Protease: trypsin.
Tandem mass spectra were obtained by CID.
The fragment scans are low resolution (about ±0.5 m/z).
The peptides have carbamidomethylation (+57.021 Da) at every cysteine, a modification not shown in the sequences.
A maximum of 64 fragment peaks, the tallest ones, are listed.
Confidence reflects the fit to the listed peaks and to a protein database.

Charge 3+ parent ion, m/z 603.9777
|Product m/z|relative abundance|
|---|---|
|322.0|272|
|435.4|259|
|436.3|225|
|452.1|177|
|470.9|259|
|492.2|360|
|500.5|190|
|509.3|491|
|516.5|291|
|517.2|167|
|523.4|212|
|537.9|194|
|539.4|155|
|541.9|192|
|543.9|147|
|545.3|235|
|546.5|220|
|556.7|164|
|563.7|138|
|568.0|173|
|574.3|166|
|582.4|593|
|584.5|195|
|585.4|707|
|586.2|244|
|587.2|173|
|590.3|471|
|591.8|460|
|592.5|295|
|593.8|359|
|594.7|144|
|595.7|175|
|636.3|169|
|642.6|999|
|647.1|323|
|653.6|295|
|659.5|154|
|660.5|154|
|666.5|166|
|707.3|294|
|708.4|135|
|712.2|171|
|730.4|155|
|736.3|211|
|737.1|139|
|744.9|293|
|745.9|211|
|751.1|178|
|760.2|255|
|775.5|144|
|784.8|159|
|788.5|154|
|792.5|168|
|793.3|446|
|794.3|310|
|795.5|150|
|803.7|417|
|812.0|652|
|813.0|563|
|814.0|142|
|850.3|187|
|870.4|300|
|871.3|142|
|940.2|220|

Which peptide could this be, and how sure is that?
QLPLSPAYFGEDGIFR - 99%

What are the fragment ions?
322.0 -> y2, 452.1 -> b4, 470.9 -> y8++, 492.2 -> y4, 509.3 -> b9++, 537.9 -> b10++, 590.3 -> y5-NH3, 636.3 -> b6 or y11++, 707.3 -> b7, 708.4 -> b7 iso1, 736.3 -> y6, 744.9 -> b14++, 784.8 -> y14++, 793.3 -> y7, 870.4 -> b8, 871.3 -> b8 iso1